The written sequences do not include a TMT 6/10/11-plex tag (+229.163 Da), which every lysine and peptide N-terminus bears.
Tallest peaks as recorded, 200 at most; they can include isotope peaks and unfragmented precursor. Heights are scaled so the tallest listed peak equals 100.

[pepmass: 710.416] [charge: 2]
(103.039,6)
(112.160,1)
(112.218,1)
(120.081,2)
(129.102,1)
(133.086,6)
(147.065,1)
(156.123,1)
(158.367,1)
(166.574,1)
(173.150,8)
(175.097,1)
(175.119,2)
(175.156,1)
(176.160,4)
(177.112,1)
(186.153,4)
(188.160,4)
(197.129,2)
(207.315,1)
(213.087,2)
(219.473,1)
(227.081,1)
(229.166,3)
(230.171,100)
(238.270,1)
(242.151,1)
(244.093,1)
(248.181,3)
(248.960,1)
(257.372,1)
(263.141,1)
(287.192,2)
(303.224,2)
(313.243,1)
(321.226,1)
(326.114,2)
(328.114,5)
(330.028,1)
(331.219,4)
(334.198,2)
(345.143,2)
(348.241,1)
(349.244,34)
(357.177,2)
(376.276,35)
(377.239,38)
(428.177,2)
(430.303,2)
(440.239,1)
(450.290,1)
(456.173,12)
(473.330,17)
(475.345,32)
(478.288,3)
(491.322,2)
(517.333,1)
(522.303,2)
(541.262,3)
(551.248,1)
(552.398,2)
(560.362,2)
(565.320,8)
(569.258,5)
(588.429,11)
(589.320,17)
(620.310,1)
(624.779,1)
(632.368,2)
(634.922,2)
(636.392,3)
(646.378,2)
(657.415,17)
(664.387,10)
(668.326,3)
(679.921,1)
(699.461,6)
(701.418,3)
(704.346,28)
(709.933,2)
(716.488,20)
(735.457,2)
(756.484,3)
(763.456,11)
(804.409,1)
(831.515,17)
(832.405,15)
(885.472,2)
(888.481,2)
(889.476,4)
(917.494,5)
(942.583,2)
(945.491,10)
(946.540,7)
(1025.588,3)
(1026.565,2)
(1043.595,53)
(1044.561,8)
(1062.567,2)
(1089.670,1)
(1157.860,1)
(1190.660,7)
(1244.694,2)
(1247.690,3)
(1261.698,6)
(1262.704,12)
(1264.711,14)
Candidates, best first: {"FPDDQIVK": "99%"}
Formula: C60[13C]8H108N12[15N]2O18 | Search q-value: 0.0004 | Measured neutral mass: 1418.817 Da | Stretches of unproven order: none
Fragment matches:
  120.081 imm(F)
  213.087 int PD
  230.171 intact tag
  242.151 int QI
  244.093 int DQ
  328.114 int PDD
  349.244 a1
  357.177 int DQI
  376.276 y1
  377.239 b1
  456.173 int PDDQ
  475.345 y2
  522.303 y7 2+
  569.258 int PDDQI
  588.429 y3
  589.320 b3
  668.326 int PDDQIV
  699.461 y4-NH3
  701.418 prec-H2O 2+
  704.346 b4
  716.488 y4
  804.409 a5
  831.515 y5
  832.405 b5
  917.494 a6
  945.491 b6
  946.540 y6
  1025.588 y7-H2O
  1043.595 y7
  1044.561 b7

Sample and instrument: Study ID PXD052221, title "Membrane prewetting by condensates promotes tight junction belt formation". Sample source (organism): Canis lupus familiaris. Sample details: strain: MDCK-II. The digestion used trypsin. The instrument in this experiment was Orbitrap Fusion Lumos.